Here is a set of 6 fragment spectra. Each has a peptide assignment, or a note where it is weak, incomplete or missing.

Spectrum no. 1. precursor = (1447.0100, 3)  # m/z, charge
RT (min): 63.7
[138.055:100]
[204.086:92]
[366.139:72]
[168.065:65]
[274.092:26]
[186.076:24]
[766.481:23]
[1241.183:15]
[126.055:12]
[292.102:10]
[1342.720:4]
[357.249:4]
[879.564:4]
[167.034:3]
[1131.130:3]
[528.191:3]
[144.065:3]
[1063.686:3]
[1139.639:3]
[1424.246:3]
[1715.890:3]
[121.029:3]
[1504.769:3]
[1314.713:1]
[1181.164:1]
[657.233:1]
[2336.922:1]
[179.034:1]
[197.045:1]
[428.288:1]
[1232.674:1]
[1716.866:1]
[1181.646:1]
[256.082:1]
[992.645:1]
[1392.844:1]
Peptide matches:
1. IYSNHSALESLALIPLQAPLK carrying about 2061 Da of N-glycan of unsettled composition | high
Assignments:
[138.055:100] (HexNAc fragment oxonium)
[204.086:92] (HexNAc oxonium)
[366.139:72] (HexHexNAc oxonium)
[168.065:65] (HexNAc-2H2O oxonium)
[274.092:26] (?)
[186.076:24] (HexNAc-H2O oxonium)
[766.481:23] (y7)
[1241.183:15] (Y1 2+)
[126.055:12] (?)
[292.102:10] (?)
[1342.720:4] (Y2 2+)
[357.249:4] (y3)
[879.564:4] (y8)
[167.034:3] (?)
[1131.130:3] (?)
[528.191:3] (Hex2HexNAc oxonium)
[144.065:3] (HexNAc fragment oxonium)
[1063.686:3] (y10)
[1139.639:3] (Y0 2+)
[1424.246:3] (?)
[1715.890:3] (?)
[121.029:3] (?)
[1504.769:3] (Y4 2+)
[1314.713:1] (?)
[1181.164:1] (?)
[657.233:1] (?)
[2336.922:1] (?)
[179.034:1] (?)
[197.045:1] (?)
[428.288:1] (y4)
[1232.674:1] (?)
[1716.866:1] (?)
[1181.646:1] (?)
[256.082:1] (?)
[992.645:1] (y9)
[1392.844:1] (y13)

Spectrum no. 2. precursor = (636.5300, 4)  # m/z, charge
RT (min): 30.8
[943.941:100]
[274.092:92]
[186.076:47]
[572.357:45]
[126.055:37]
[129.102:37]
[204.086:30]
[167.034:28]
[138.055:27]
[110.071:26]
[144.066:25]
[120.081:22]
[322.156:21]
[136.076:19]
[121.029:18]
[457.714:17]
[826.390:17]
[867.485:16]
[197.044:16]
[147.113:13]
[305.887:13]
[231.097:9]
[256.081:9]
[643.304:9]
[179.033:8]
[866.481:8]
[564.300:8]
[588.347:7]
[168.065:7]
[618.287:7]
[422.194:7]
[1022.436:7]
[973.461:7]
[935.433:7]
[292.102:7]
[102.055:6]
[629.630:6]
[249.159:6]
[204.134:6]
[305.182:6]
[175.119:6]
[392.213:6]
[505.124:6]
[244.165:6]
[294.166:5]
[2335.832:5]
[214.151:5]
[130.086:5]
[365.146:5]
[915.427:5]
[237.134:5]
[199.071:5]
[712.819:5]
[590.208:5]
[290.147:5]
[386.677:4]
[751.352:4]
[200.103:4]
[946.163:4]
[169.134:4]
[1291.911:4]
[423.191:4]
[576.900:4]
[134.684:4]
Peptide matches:
1. HRHPDEAAFFDTASTGK and O-linked sugar of composition HexNAc1Hex1NeuAc1 (+656.228 Da), position not fixed by the fragments | high
Assignments:
[943.941:100] (Y0 2+)
[274.092:92] (NeuAc-H2O oxonium)
[186.076:47] (HexNAc-H2O oxonium)
[572.357:45] (?)
[126.055:37] (?)
[129.102:37] (y1-H2O)
[204.086:30] (HexNAc oxonium)
[167.034:28] (?)
[138.055:27] (HexNAc fragment oxonium)
[110.071:26] (imm. H)
[144.066:25] (HexNAc fragment oxonium)
[120.081:22] (imm. F)
[322.156:21] (b5 2+)
[136.076:19] (?)
[121.029:18] (?)
[457.714:17] (b8 2+)
[826.390:17] (y8)
[867.485:16] (?)
[197.044:16] (?)
[147.113:13] (y1)
[305.887:13] (?)
[231.097:9] (?)
[256.081:9] (?)
[643.304:9] (b5)
[179.033:8] (?)
[866.481:8] (?)
[564.300:8] (y6)
[588.347:7] (?)
[168.065:7] (HexNAc-2H2O oxonium)
[618.287:7] (?)
[422.194:7] (b7 2+)
[1022.436:7] (?)
[973.461:7] (y9)
[935.433:7] (?)
[292.102:7] (NeuAc oxonium)
[102.055:6] (imm. E)
[629.630:6] (Y0 3+)
[249.159:6] (?)
[204.134:6] (y2)
[305.182:6] (y3)
[175.119:6] (?)
[392.213:6] (y4)
[505.124:6] (?)
[244.165:6] (?)
[294.166:5] (b2)
[2335.832:5] (?)
[214.151:5] (?)
[130.086:5] (y1-NH3)
[365.146:5] (?)
[915.427:5] (?)
[237.134:5] (?)
[199.071:5] (?)
[712.819:5] (b12 2+)
[590.208:5] (?)
[290.147:5] (internal AAF)
[386.677:4] (b6 2+)
[751.352:4] (?)
[200.103:4] (?)
[946.163:4] (?)
[169.134:4] (?)
[1291.911:4] (?)
[423.191:4] (?)
[576.900:4] (?)
[134.684:4] (?)

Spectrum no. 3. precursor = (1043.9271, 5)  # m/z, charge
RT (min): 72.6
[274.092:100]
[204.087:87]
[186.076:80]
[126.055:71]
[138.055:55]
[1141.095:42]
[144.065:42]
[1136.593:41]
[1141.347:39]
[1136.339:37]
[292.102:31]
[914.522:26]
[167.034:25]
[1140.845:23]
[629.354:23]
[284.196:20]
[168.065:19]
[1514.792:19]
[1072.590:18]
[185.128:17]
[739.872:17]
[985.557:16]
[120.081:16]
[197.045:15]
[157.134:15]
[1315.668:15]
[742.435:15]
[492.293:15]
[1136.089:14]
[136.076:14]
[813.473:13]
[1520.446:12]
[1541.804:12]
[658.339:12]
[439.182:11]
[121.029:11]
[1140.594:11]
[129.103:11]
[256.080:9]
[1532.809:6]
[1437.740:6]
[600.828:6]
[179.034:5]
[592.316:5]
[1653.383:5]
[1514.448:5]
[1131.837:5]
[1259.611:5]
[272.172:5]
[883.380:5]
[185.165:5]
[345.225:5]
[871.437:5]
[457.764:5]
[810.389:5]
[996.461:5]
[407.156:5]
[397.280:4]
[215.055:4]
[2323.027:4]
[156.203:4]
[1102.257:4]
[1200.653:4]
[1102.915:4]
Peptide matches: no peptide assigned

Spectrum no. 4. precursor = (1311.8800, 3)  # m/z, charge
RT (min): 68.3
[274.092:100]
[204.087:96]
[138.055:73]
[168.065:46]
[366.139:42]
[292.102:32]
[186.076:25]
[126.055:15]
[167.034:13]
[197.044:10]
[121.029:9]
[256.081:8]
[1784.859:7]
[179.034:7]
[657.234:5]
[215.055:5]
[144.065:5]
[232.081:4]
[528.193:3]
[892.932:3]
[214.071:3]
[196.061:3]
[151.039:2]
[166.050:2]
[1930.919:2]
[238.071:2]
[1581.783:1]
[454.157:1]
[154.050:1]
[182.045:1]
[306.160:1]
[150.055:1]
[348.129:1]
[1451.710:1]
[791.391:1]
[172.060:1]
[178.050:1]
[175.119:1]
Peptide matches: unidentified

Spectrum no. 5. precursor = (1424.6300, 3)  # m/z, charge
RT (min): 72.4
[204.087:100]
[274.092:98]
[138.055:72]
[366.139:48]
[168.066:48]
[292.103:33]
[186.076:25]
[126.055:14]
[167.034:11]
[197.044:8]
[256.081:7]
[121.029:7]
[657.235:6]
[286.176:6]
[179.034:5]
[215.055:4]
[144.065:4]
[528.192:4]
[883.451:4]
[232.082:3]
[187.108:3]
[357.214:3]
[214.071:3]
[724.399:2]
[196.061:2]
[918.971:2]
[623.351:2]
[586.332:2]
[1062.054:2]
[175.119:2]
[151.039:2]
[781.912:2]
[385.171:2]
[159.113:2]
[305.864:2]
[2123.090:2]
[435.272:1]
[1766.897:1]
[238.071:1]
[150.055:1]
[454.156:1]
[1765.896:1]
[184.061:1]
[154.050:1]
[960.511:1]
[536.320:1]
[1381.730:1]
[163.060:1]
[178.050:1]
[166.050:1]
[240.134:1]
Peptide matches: no confident match

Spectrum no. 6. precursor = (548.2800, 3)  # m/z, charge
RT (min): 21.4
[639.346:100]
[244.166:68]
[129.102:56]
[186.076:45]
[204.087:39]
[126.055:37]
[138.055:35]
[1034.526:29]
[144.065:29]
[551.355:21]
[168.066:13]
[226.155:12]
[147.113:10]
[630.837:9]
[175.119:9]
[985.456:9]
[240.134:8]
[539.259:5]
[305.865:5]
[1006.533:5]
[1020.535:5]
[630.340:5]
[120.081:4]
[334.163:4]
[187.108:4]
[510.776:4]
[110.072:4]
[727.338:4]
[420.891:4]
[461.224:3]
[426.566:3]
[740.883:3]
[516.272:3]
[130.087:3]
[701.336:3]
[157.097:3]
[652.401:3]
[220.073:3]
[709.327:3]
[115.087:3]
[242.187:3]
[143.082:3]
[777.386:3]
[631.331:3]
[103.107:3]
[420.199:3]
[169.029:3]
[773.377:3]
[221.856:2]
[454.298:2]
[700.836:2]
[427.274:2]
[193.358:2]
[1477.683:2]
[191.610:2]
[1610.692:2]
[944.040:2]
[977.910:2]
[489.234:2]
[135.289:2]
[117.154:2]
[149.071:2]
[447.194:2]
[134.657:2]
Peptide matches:
1. KESGHSTPPLPK, carrying O-linked sugar of composition HexNAc1Hex1 (+365.132 Da) at an undetermined site | high
Assignments:
[639.346:100] (Y0 2+)
[244.166:68] (y2)
[129.102:56] (y1-H2O)
[186.076:45] (HexNAc-H2O oxonium)
[204.087:39] (HexNAc oxonium)
[126.055:37] (?)
[138.055:35] (HexNAc fragment oxonium)
[1034.526:29] (b10)
[144.065:29] (HexNAc fragment oxonium)
[551.355:21] (y5)
[168.066:13] (HexNAc-2H2O oxonium)
[226.155:12] (y2-H2O)
[147.113:10] (y1)
[630.837:9] (?)
[175.119:9] (?)
[985.456:9] (?)
[240.134:8] (b2-H2O)
[539.259:5] (b5)
[305.865:5] (?)
[1006.533:5] (a10)
[1020.535:5] (?)
[630.340:5] (?)
[120.081:4] (?)
[334.163:4] (?)
[187.108:4] (?)
[510.776:4] (y10 2+)
[110.072:4] (imm. H)
[727.338:4] (b7)
[420.891:4] (?)
[461.224:3] (b9 2+)
[426.566:3] (Y0 3+)
[740.883:3] (Y1 2+)
[516.272:3] (?)
[130.087:3] (y1-NH3)
[701.336:3] (?)
[157.097:3] (?)
[652.401:3] (y6)
[220.073:3] (?)
[709.327:3] (b7-H2O)
[115.087:3] (?)
[242.187:3] (?)
[143.082:3] (?)
[777.386:3] (?)
[631.331:3] (?)
[103.107:3] (?)
[420.199:3] (?)
[169.029:3] (?)
[773.377:3] (?)
[221.856:2] (?)
[454.298:2] (y4)
[700.836:2] (?)
[427.274:2] (?)
[193.358:2] (?)
[1477.683:2] (?)
[191.610:2] (?)
[1610.692:2] (?)
[944.040:2] (?)
[977.910:2] (?)
[489.234:2] (?)
[135.289:2] (?)
[117.154:2] (?)
[149.071:2] (?)
[447.194:2] (?)
[134.657:2] (?)

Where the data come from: The sample material stems from Homo sapiens. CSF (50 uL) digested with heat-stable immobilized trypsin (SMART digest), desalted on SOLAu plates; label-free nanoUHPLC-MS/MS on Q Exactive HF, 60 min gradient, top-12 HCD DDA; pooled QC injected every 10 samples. Protease used: trypsin. Acquisition was done on Q Exactive HF.